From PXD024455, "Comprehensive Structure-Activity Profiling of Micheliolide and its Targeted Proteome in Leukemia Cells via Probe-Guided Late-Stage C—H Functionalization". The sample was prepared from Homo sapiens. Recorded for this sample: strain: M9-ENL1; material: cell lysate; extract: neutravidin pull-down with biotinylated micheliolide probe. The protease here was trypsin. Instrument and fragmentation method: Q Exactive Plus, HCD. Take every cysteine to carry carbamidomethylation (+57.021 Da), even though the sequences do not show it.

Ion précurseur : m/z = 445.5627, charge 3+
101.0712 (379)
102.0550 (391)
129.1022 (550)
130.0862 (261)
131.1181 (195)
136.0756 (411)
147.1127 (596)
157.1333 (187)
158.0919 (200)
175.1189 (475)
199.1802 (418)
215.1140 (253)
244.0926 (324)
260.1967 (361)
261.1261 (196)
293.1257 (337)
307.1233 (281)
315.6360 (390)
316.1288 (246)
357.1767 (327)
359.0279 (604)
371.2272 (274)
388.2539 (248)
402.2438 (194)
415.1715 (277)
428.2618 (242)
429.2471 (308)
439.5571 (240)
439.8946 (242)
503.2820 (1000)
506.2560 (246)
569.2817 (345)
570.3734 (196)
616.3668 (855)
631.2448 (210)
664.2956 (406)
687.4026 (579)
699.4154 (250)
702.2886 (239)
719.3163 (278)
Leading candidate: QRM(+15.99)ESALDQLK
Match confidence: 99%
Elemental formula: C54H95N17O20S
Calculated mass: 1333.6660 Da
Precursor mass error: +0.2 ppm
Explained intensity: 59%
Backbone bonds with an ion: 6 of 10
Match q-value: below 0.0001
Species: Homo sapiens
Observed mass: 1333.666 Da
Fragment assignments: 101.0712 = a1; 102.0550 = immonium E; 129.1022 = y1-H2O; 130.0862 = y1-NH3; 147.1127 = y1; 244.0926 = internal DQ; 260.1967 = y2; 315.6360 = b5-H2O²⁺; 316.1288 = b5-NH3²⁺; 357.1767 = internal LDQ; 371.2272 = y3-NH3; 388.2539 = y3; 415.1715 = b3-NH3; 439.5571 = prec-H2O³⁺; 439.8946 = prec-H2O³⁺+i; 503.2820 = y4; 616.3668 = y5; 631.2448 = b5-NH3; 687.4026 = y6; 702.2886 = b6-NH3; 719.3163 = b6